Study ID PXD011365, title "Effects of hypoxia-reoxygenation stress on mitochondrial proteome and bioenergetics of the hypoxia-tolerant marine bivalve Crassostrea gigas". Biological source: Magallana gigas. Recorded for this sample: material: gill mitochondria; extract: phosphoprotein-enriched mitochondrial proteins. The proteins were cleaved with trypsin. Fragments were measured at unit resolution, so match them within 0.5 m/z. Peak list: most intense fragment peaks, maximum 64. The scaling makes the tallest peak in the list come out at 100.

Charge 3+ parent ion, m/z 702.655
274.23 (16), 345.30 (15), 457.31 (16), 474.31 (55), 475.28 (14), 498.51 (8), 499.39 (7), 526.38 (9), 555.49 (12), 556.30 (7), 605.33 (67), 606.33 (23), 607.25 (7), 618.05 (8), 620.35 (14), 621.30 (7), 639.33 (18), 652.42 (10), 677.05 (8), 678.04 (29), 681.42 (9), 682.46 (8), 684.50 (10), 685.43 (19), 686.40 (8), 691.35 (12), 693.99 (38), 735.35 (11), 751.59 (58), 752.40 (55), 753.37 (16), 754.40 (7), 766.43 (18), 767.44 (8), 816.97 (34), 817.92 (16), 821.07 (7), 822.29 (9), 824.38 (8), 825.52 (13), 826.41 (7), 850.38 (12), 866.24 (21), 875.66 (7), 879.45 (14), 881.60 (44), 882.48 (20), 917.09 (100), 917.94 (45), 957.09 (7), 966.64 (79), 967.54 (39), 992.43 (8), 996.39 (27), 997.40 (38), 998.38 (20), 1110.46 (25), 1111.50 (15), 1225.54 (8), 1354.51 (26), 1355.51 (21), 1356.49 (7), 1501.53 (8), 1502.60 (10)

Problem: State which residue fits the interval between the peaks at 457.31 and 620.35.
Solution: Delta = 163.04; match: tyrosine (Y) (residue mass 163.06).

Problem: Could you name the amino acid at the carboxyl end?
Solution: That is arginine (R).

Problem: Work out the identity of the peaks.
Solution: 274.23 y2 +VR | 345.30 y3 +A | 474.31 y4 +E | 605.33 y5 +M | 752.40 y6 +F | 996.39 y8 +DE | 555.49 y9^2 +I | 825.52 y13^2 | 457.31 b5 | 620.35 b6 +Y | 850.38 b8 +DD | 997.40 b9 +F | 1110.46 b10 +I | 1225.54 b11 +D | 1354.51 b12 +E | 678.04 b12^2 | 1501.53 b13 +F | 751.59 b13^2 | 816.97 b14^2 +M | 881.60 b15^2 +E | 917.09 b16^2 +A | 966.64 b17^2 +V | 475.28 y4 isotope | 606.33 y5 isotope | 621.30 b6 isotope | 753.37 y6 isotope | 998.38 b9 isotope | 1111.50 b10 isotope | 1355.51 b12 isotope

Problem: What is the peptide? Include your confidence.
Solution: ATGQVYDDFIDEFMEAVR (high)

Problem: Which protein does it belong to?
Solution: Malic enzyme (A0A8W8JA78), residues 258 to 275 (shared; other genes: 2).

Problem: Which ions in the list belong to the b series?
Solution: b5, b6, b8, b9, b10, b11, b12, b13, b14, b15, b16 and b17.